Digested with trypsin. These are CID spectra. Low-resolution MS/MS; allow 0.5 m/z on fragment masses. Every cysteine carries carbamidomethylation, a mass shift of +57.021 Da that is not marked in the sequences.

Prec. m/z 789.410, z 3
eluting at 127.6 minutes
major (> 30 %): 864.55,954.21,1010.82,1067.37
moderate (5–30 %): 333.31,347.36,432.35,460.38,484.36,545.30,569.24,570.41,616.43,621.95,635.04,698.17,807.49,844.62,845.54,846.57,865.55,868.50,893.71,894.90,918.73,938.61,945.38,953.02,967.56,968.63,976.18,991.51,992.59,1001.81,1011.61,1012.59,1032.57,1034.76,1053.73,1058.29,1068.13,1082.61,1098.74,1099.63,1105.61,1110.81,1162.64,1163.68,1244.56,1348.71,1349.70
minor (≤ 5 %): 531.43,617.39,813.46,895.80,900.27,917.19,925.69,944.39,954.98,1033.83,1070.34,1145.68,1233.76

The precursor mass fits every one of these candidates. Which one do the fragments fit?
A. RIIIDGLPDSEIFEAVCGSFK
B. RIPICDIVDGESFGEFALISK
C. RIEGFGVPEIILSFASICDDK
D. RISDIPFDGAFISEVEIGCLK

Candidate B: RIPICDIVDGESFGEFALISK.

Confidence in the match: near certain, 99%
Interpreted peaks: b19(2+) = 1067.37, b18(2+) = 1010.82, b17(2+) = 954.21, y8 = 864.55, y9 = 1011.61, b19-H2O(2+) = 1058.29, y18-H2O(2+) = 991.51, b11(2+) = 635.04, b20(2+) = 1110.81, b16(2+) = 918.73, y8 M+1 = 865.55, b8 = 967.56, y4 = 460.38, b18-H2O(2+) = 1001.81, y10 = 1098.74, y7 = 807.49, b7 = 868.50, b10(2+) = 570.41, y9 M+1 = 1012.59, y20(2+) = 1105.61, b9 = 1082.61, b8 M+1 = 968.63, y3 = 347.36, b8(2+) = 484.36, y10 M+1 = 1099.63, y5 = 531.43